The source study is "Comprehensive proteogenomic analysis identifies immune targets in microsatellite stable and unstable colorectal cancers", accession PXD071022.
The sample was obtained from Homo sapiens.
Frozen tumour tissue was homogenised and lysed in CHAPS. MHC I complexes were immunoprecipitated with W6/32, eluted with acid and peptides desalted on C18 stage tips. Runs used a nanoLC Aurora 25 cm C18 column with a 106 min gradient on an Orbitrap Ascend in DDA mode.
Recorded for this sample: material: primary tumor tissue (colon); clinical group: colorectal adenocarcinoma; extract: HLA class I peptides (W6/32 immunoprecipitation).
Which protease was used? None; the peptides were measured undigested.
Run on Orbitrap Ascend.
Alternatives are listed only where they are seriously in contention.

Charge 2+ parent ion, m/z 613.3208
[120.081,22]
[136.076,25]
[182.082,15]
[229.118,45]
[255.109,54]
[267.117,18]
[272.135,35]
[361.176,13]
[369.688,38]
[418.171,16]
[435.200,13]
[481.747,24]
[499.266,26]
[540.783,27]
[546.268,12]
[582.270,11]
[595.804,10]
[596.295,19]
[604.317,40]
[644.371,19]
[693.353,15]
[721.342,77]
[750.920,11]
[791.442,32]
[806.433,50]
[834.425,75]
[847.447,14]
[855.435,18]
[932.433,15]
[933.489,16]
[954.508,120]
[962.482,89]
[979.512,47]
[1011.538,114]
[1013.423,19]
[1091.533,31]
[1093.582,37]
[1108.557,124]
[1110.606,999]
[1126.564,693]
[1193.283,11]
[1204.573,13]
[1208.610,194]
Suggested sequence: DRYFRIQEV
Match confidence: 0.99
Precursor mass error: +1.6 ppm
Intensity explained: 61%
Bond coverage: 7 of 8
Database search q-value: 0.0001
Source protein: Large ribosomal subunit protein bL20m (MRPL20, Q9BYC9)
Location: 16-24
Precursor neutral mass: 1224.627 Da
Order not fixed by the main ion series: I6-Q7
What each peak is:
[120.081,22] = immonium F
[136.076,25] = immonium Y
[182.082,15] = ?
[229.118,45] = y2-18
[255.109,54] = b2-17
[267.117,18] = ?
[272.135,35] = b2
[361.176,13] = b5-17^2
[369.688,38] = b5^2
[418.171,16] = b3-17
[435.200,13] = b3
[481.747,24] = b7-17^2
[499.266,26] = ?
[540.783,27] = ?
[546.268,12] = b8-17^2
[582.270,11] = b4
[595.804,10] = ?
[596.295,19] = ?
[604.317,40] = precursor-18^2
[644.371,19] = y5
[693.353,15] = ?
[721.342,77] = b5-17
[750.920,11] = ?
[791.442,32] = y6
[806.433,50] = ?
[834.425,75] = b6-17
[847.447,14] = ?
[855.435,18] = ?
[932.433,15] = ?
[933.489,16] = ?
[954.508,120] = y7
[962.482,89] = b7-17
[979.512,47] = b7
[1011.538,114] = ?
[1013.423,19] = ?
[1091.533,31] = b8-17
[1093.582,37] = y8-17
[1108.557,124] = b8
[1110.606,999] = y8
[1126.564,693] = ?
[1193.283,11] = ?
[1204.573,13] = ?
[1208.610,194] = ?